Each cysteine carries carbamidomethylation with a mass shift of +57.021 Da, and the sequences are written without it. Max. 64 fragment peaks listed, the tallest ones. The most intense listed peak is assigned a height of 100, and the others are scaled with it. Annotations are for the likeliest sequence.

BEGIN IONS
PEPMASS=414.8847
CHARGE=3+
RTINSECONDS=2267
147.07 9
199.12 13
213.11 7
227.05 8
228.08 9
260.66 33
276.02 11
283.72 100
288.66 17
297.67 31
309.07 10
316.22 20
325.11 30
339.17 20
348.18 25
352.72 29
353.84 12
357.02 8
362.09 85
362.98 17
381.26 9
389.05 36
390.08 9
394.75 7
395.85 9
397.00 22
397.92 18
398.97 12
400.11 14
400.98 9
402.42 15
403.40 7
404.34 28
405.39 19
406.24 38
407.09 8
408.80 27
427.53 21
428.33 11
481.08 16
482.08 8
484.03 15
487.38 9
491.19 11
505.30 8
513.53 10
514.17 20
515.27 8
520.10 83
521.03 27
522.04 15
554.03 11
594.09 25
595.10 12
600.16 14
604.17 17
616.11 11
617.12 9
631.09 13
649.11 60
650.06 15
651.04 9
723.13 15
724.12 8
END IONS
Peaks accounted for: b6++ = 362.09, y4+ = 520.10, y5+ = 649.11, y3+ = 389.05, y4++ = 260.66, b5++ = 297.67, y5++ = 325.11, y4+ M+1 = 521.03, b5+ = 594.09, b7++ = 427.53, b4+ = 481.08, b8++ = 484.03, b6+ = 723.13, y5+ M+1 = 650.06, b5+ M+1 = 595.10, y2+ = 276.02, y1+ = 147.07, y3+ M+1 = 390.08, b6+ M+1 = 724.12
Candidates, best first:
#1 LHETLEMLEK (95%)
Mods: none
Elemental formula: C54H91N13O18S
Cleavages seen: 6 of 9
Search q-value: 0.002
Stretches of unproven order: L1-T4

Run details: Proteins were digested with trypsin. MS/MS fragmentation: CID. Expect fragment mass errors of up to 0.5 m/z.